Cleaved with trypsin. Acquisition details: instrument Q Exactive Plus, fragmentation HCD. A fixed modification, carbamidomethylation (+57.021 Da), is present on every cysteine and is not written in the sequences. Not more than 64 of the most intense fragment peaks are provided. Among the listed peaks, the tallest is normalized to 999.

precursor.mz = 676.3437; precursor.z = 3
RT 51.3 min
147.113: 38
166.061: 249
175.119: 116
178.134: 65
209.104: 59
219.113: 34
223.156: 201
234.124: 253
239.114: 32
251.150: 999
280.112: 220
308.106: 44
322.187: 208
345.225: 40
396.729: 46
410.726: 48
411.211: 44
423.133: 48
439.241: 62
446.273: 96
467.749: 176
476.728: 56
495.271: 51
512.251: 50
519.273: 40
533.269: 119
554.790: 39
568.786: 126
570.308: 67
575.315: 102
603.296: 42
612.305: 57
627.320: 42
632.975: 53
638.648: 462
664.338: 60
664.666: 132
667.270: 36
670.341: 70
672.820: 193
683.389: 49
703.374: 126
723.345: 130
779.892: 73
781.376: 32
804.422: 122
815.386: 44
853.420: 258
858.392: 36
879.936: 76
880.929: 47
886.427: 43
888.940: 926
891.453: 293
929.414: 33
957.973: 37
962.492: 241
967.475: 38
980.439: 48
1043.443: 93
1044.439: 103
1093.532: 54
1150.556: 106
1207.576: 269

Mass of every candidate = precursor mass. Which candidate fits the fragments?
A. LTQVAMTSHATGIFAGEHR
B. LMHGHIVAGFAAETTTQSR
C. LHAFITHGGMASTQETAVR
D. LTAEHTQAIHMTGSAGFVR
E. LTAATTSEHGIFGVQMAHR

Answer: C
Matched b and y ion counts: 1 for A, 1 for B, 25 for C, 2 for D and 1 for E.

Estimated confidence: 99%
Peak identities: y1 (175.12), internal HA (209.10), internal AF (219.11), a2 (223.16), internal TH (239.11), b2 (251.15), b3 (322.19), y3 (345.23), b7²⁺ (410.73), b8²⁺ (439.24), y4 (446.27), b9²⁺ (467.75), b10²⁺ (533.27), b11²⁺ (568.79), y5 (575.32), b12-H2O²⁺ (603.30), b12²⁺ (612.31), y18³⁺ (638.65), precursor-H2O³⁺ (670.34), y13²⁺ (672.82), b6 (683.39), y6 (703.37), y14²⁺ (723.35), y15²⁺ (779.89), y7 (804.42), y16²⁺ (853.42), y17-H2O²⁺ (879.94), y17²⁺ (888.94), y8 (891.45), y9 (962.49), y10 (1093.53), y11 (1150.56), y12 (1207.58)